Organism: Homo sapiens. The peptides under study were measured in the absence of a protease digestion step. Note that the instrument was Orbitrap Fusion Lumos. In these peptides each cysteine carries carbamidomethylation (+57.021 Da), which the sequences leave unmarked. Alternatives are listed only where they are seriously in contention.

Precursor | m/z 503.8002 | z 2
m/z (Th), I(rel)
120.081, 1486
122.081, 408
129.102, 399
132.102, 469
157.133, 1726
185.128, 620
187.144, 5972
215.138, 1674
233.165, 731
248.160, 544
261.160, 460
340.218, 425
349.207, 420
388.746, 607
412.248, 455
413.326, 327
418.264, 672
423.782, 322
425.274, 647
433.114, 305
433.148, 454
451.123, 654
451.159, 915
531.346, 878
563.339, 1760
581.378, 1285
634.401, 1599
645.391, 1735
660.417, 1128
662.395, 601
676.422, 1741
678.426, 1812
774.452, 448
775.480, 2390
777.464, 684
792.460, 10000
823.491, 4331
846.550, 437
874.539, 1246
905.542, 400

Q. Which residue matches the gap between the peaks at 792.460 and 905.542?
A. Taking the difference yields 113.082, in agreement with leucine or isoleucine (L/I), residue mass 113.084.

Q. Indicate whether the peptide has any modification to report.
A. No reportable modification.

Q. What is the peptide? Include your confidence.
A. TLFNLGLTK - 99%

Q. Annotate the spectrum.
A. [(248.160, "y2"), (418.264, "y4"), (531.346, "y5"), (645.391, "y6"), (792.460, "y7"), (905.542, "y8"), (215.138, "b2"), (129.102, "y1-H2O"), (774.452, "y7-H2O"), (187.144, "a2"), (233.165, "int LF-CO"), (261.160, "int LF"), (120.081, "immonium F")]

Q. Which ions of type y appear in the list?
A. y2, y4, y5, y6, y7 and y8.